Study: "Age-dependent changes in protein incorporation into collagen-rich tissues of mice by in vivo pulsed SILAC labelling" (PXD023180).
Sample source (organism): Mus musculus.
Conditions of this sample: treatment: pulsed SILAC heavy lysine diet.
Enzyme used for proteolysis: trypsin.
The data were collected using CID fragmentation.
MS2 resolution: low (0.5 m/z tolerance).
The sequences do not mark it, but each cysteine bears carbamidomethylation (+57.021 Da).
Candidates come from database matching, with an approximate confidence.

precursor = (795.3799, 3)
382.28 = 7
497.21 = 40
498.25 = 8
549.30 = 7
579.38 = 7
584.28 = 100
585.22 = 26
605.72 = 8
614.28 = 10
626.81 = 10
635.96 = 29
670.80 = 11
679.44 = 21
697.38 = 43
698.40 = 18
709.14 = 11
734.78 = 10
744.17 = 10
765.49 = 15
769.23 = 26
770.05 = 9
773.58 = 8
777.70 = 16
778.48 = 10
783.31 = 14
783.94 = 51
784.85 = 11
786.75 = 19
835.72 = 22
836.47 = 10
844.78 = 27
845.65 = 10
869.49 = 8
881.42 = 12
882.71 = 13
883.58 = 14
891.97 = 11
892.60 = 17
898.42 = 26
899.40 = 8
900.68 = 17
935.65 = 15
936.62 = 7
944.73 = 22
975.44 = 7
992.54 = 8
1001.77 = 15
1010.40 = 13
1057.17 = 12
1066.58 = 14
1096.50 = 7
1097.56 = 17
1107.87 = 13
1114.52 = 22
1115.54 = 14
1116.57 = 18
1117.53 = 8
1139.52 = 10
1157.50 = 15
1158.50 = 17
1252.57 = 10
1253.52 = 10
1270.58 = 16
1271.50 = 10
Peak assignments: [(382.28, "y(3)"), (497.21, "y(4)"), (584.28, "y(5)"), (697.38, "y(6)"), (898.42, "y(8)"), (1114.52, "y(10)"), (614.28, "y(11) 2+"), (1157.50, "b(10)"), (579.38, "b(10) 2+"), (1270.58, "b(11)"), (635.96, "b(11) 2+"), (744.17, "b(13) 2+"), (944.73, "b(17) 2+"), (1116.57, "b(20) 2+"), (881.42, "y(8)-NH3"), (1096.50, "y(10)-H2O"), (783.94, "y(14)-H2O 2+"), (1139.52, "b(10)-H2O"), (1252.57, "b(11)-H2O"), (626.81, "b(11)-H2O 2+"), (734.78, "b(13)-H2O 2+"), (891.97, "b(16)-H2O 2+"), (679.44, "b(12) 2+ or y(6)-H2O"), (585.22, "y(5) isotope"), (698.40, "y(6) isotope"), (899.40, "y(8) isotope"), (1115.54, "y(10) isotope"), (1271.50, "b(11) isotope")]
Candidate: ELTDGHFEDILSENSISDQTK[+6.0201]
Probability: 99%
Close rivals: nothing close
Chemical formula: C94[13C]6H156N26O41
Matched intensity: 56%
Backbone bonds with an ion: 8 of 20
Protein: Serpin B5 (Serpinb5, P70124)
Location: 138-158
Species: Mus musculus
Observed mass: 2383.118 Da
Residues the ladder does not order: E1-I10, S12-E13, N14-S15, Q19-T20